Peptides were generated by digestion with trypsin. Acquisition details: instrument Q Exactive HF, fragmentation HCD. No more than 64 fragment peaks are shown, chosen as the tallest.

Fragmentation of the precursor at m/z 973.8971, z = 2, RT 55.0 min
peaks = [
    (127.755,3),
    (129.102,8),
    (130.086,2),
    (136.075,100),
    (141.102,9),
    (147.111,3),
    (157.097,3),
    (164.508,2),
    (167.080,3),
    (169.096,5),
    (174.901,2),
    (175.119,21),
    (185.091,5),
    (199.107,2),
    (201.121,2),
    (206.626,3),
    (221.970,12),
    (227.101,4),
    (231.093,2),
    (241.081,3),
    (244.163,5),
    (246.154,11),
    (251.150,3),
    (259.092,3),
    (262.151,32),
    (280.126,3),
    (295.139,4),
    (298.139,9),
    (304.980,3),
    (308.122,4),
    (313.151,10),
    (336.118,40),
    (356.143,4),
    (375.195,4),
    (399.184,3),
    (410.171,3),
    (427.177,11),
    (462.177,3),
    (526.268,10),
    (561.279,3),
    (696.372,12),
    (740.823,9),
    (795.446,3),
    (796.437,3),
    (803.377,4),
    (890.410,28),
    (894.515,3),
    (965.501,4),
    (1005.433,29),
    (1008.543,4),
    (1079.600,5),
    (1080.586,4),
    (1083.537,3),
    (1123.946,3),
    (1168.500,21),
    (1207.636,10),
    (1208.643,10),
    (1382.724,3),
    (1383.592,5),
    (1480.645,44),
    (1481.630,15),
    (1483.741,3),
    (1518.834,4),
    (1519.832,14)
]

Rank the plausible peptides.
  DGYMPSQYN[+0.9840]SQNWEAR - near certain

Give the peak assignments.
175.119 is y1 | 246.154 is y2 | 375.195 is y3 | 561.279 is y4 | 803.377 is y6 | 890.410 is y7 | 1005.433 is y8 | 1168.500 is y9 | 1383.592 is y11 | 1480.645 is y12 | 740.823 is y12²⁺ | 336.118 is b3 | 308.122 is a3 | 157.097 is int(PS-CO) | 167.080 is int(PS-H2O) | 185.091 is int(PS) | 295.139 is int(PSQ-H2O) | 313.151 is int(PSQ) | 136.075 is imm. Y

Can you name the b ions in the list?
b3.

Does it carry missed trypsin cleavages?
Zero missed sites.